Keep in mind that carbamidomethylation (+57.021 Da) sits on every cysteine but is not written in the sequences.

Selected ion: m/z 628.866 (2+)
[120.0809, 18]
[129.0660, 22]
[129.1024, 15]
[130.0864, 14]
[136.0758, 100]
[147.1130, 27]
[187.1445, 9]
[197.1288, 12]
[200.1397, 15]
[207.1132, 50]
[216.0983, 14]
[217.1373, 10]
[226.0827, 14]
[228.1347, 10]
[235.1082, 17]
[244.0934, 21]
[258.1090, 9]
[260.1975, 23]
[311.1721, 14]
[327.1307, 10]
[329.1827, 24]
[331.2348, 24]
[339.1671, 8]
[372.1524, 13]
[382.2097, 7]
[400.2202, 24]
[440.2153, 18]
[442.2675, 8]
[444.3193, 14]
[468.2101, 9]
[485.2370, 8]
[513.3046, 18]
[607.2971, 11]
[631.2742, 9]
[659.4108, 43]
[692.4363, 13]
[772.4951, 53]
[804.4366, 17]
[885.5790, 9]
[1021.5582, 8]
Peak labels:
m/z 147.1130: y1 +K
m/z 260.1975: y2 +I
m/z 331.2348: y3 +A
m/z 444.3193: y4 +I
m/z 659.4108: y6 +SQ
m/z 772.4951: y7 +L
m/z 885.5790: y8 +I
m/z 129.0660: b2 +GA
m/z 258.1090: b3 +E
m/z 372.1524: b4 +N
m/z 485.2370: b5 +I
m/z 129.1024: y1-H2O
m/z 130.0864: y1-NH3
m/z 468.2101: b5-NH3
m/z 311.1721: internal LSQ-H2O
m/z 329.1827: internal LSQ
m/z 400.2202: internal SQIA
m/z 442.2675: internal ILSQ
Candidate: GAENILSQIAIK (0.99)
Modified residues: none
Calculated mass: 1255.7136 Da
Share of listed intensity explained: 46%
Cleavages seen: 9 of 11
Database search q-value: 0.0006
Protein match: Tyrosine phenol-lyase (tpl, Q8RHM6)
Residues: 104-115

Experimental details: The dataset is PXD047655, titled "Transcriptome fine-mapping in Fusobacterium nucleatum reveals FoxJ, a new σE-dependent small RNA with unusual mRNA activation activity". The sample is from Fusobacterium nucleatum subsp. nucleatum ATCC 23726. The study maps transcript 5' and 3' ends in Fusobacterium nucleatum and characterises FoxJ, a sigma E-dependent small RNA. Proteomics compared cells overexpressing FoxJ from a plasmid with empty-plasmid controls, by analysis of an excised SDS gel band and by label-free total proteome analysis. Protease: trypsin. Note that the data were acquired on Orbitrap Fusion with HCD fragmentation.